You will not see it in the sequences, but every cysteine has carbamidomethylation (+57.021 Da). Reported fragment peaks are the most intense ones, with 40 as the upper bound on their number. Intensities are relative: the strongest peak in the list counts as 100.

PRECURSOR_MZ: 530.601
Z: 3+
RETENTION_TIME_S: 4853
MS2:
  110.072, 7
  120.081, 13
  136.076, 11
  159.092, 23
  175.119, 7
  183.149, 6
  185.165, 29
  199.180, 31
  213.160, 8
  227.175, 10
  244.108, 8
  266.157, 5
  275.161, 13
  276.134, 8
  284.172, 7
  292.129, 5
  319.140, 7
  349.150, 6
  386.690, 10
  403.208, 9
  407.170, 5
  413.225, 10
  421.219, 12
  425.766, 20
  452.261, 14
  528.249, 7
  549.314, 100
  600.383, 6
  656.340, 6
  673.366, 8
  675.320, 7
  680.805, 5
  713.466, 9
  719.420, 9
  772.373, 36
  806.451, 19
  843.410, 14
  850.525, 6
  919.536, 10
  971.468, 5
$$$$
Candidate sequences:
  VLWGYQAPFDTHR, secure
PTMs: none
Explained intensity: 38%
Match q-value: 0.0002
Precursor neutral mass: 1588.781 Da
Stretches of unproven order: V1-L2, W3-Y5, T11-H12
What each peak is: 772.373 = y(6), 185.165 = a(2), 159.092 = immonium W, 843.410 = y(7), 120.081 = immonium F, 136.076 = immonium Y, 386.690 = y(6)^2+, 413.225 = y(3), 213.160 = b(2), 175.119 = y(1), 110.072 = immonium H, 528.249 = y(4), 675.320 = y(5), 349.150 = int(GYQ), 407.170 = int(WGY), 971.468 = y(8), 680.805 = y(11)-NH3^2+
Looks chimeric with: LLGNFQLSGIPPAHK (3+), giving 227.175 = b(2), 284.172 = y(2), 452.261 = y(4), 549.314 = y(5), 673.366 = b(6), 719.420 = y(7), 806.451 = y(8), 919.536 = y(9)

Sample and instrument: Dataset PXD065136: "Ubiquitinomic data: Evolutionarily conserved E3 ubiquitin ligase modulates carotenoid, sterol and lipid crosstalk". The origin of the sample is Phaffia rhodozyma. Recorded for this sample: strain: CBS 6938; material: cells; time: 12 h culture; extract: K-ε-GG ubiquitin remnant peptide enrichment. Peptides were generated by digestion with trypsin. The peptide ions were fragmented by HCD; the mass spectrometer was Q Exactive HF-X.